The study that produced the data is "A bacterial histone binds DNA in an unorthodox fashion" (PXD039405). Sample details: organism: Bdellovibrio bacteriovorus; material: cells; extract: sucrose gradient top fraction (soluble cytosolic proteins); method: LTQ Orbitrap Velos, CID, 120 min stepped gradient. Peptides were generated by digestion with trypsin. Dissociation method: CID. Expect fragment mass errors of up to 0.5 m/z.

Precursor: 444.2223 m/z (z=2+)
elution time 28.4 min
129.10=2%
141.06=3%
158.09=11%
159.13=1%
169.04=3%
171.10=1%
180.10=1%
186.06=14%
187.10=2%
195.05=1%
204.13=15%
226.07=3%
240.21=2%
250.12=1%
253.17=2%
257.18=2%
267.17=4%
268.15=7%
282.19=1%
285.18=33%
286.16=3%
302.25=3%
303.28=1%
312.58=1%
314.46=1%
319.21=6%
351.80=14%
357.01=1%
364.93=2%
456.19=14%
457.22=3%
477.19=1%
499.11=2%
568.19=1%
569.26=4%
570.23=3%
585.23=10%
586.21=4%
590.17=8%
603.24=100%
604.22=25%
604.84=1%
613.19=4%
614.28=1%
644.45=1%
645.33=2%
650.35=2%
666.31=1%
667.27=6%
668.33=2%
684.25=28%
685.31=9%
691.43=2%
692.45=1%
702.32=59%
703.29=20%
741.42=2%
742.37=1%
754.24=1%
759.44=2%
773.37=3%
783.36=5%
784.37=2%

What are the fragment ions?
{"y1-H2O": 129.10, "a2": 158.09, "b2-NH3": 169.04, "b2": 186.06, "y2": 204.13, "b3-H2O": 267.17, "b3-NH3": 268.15, "b3": 285.18, "y3": 319.21, "y6++": 351.80, "y4": 456.19, "y4 isotope": 457.22, "b5": 569.26, "y5-H2O": 585.23, "y5": 603.24, "y5 isotope": 604.22, "b6-NH3": 667.27, "b6-NH3 isotope": 668.33, "b6": 684.25, "y6": 702.32, "y6 isotope": 703.29, "b7": 741.42, "y7": 773.37}

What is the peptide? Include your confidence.
1) NAVFHDGK (confidence 99%)